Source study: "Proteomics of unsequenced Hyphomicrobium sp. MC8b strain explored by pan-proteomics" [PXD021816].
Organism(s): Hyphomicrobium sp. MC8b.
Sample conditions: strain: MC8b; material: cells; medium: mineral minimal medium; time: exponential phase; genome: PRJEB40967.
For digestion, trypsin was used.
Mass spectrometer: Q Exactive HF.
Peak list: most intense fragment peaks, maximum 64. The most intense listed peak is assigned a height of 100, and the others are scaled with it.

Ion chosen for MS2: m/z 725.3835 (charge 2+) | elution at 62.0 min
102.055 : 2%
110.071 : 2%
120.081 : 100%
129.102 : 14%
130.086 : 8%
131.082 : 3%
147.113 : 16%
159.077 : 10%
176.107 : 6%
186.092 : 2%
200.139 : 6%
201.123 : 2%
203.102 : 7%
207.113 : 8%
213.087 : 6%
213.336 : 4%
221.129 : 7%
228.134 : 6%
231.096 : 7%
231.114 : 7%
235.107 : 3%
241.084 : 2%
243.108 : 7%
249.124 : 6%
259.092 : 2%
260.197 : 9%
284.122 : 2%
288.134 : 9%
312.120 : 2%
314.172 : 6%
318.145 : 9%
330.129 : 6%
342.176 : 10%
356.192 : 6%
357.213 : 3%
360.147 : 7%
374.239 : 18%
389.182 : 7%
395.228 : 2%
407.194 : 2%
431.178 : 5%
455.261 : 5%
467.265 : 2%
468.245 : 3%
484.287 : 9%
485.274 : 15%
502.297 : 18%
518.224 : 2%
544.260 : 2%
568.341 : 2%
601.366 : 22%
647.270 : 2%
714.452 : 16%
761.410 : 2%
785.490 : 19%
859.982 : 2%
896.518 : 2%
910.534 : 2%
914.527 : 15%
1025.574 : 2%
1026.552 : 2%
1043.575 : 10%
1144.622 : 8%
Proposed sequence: ASFTEEALVQNIK 0.99
Modified residues: none | Molecular formula: C64H104N16O22 | Mass error: +0.9 ppm | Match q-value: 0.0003
Interpreted peaks:
102.055 Imm-E
120.081 Imm-F
129.102 y1-18
130.086 y1-17
131.082 a2
147.113 y1
159.077 b2
200.139 int(VQ-28)
203.102 int(TE-28)
207.113 int(SF-28)
213.087 int(TE-18)
221.129 int(FT-28)
228.134 int(VQ)
231.096 int(TE)
231.114 int(FT-18)
235.107 int(SF)
241.084 int(EE-18)
243.108 int(QN)
249.124 int(FT)
259.092 int(EE)
260.197 y2
288.134 b3-18
312.120 int(EEA-18)
314.172 int(EAL)
330.129 int(EEA)
342.176 int(VQN)
356.192 int(QNI)
357.213 y3-17
374.239 y3
389.182 b4-18
407.194 b4
431.178 int(TEEA)
455.261 int(LVQN)
484.287 y4-18
485.274 y4-17
502.297 y4
518.224 b5-18
601.366 y5
647.270 b6-18
714.452 y6
785.490 y7
896.518 y8-18
914.527 y8
1025.574 y9-18
1026.552 y9-17
1043.575 y9
1144.622 y10